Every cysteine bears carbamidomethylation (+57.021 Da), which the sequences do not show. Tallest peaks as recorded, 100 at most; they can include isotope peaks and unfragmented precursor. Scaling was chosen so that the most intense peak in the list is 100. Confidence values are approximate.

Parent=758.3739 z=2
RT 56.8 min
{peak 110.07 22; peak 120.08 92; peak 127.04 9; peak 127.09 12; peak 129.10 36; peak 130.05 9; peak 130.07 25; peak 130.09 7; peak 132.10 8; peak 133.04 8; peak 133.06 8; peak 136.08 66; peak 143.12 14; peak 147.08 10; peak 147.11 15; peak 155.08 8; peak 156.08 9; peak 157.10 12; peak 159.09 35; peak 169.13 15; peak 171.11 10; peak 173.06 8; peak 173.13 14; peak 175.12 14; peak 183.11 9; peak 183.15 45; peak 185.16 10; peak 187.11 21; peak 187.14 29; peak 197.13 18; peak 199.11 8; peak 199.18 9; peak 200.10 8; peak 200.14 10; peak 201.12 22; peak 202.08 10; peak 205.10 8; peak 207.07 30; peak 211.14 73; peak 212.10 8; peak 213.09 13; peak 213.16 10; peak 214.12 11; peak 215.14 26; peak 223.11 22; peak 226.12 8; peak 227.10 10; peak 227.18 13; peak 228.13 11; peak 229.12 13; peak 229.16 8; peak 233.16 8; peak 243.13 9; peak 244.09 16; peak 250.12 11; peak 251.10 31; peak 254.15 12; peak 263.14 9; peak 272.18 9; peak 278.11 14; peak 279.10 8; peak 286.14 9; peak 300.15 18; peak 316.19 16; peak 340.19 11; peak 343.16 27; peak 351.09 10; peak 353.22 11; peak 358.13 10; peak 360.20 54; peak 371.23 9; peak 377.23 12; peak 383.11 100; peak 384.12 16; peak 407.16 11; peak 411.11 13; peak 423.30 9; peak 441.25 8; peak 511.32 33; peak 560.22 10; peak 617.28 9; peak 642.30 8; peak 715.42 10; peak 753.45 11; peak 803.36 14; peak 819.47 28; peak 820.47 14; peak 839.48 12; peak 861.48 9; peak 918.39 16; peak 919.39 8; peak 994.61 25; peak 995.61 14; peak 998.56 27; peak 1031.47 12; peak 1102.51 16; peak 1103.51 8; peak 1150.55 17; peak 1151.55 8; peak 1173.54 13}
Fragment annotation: 133.04 is imm(C(cam)), 159.09 is imm(W), 175.12 is y1, 187.14 is a2, 197.13 is b2-H2O, 215.14 is b2, 617.28 is y6, 642.30 is y12-H2O(2+), 803.36 is y7, 918.39 is y8, 919.39 is y8 M+1, 1031.47 is y9, 1102.51 is y10, 1103.51 is y10 M+1, 1173.54 is y11
Leading candidate: TLQAALDWACGPGR (confidence 90%)
Modified residues: only the fixed ones
Monoisotopic mass: 1514.7300 Da
Bond coverage: 8 of 13

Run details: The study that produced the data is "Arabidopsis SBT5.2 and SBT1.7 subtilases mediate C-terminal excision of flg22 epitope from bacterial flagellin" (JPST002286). Sample details: organism: Arabidopsis thaliana; strain: Columbia; material: leaf apoplastic fluid; genotype: wild type; extract: Lys-C/trypsin digest. Proteins were subjected to digestion with trypsin. Acquisition: HCD on Q Exactive.